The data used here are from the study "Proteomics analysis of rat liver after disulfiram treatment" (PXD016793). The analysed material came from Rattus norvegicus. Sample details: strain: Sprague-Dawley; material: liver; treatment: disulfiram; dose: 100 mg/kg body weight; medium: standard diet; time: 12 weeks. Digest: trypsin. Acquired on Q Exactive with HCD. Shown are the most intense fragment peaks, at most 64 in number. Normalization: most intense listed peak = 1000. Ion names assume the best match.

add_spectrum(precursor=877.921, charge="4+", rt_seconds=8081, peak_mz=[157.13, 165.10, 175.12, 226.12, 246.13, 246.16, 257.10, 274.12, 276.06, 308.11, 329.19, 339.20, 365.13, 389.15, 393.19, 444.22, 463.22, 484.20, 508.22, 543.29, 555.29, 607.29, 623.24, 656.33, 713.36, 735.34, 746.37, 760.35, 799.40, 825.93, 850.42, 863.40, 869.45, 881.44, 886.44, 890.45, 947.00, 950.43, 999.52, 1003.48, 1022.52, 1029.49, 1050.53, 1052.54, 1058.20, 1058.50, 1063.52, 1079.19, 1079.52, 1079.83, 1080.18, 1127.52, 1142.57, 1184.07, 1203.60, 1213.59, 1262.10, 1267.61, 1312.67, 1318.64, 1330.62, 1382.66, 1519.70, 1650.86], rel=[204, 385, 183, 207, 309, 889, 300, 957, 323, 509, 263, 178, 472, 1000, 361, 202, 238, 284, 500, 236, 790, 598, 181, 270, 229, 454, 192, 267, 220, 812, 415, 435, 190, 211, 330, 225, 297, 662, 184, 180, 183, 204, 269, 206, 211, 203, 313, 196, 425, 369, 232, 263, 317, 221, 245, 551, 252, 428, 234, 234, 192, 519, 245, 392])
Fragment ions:
mz,ion
175.12,y1
246.13,a2
246.16,y2
274.12,b2
276.06,int. C[+57.0215]D
329.19,y3-CH4SO
389.15,b3
393.19,y3
444.22,y4-CH4SO
463.22,int. DLYA
508.22,y4
543.29,y5-CH4SO
607.29,y5
735.34,y6
760.35,y14 2+
799.40,y8-CH4SO
863.40,y8
881.44,y16-H2O 2+
886.44,y9-CH4SO
950.43,y9
999.52,y10-CH4SO
1063.52,y10
1079.19,y30 3+
1079.52,y30 3+ isotope
1127.52,y21 2+
1142.57,b10
1184.07,y22 2+
1262.10,y24 2+
1267.61,y12
1318.64,y13-CH4SO
1330.62,y25 2+
1382.66,y13
1519.70,y14
Likeliest peptide: LC[+57.0215]DLYALHGVLTNSGDFLHDGFLSGAQVDM[+15.9949]AR (99%)
Modified residues: carbamidomethylation on C2 and oxidation on M30
Molecular formula: C153H234N42O49S2
Explained intensity: 56%
Protein: Peroxisomal acyl-coenzyme A oxidase 2 (Acox2, P97562)
Protein positions: 575-606
Taxon: Rattus norvegicus
Residues whose order the peaks leave open: L1-C2, L4-L7, G9-V10, T12-L18, G21-F22, G25-A26
Another precursor seems to contribute: FC[+57.0215]GFQVLEPQLVYSIGHTPPDAR (3+), giving b2 308.11, b3 365.13, y5 555.29, y6 656.33, y8 850.42, y10 1050.53, y11 1213.59, y12 1312.67, y15 1650.86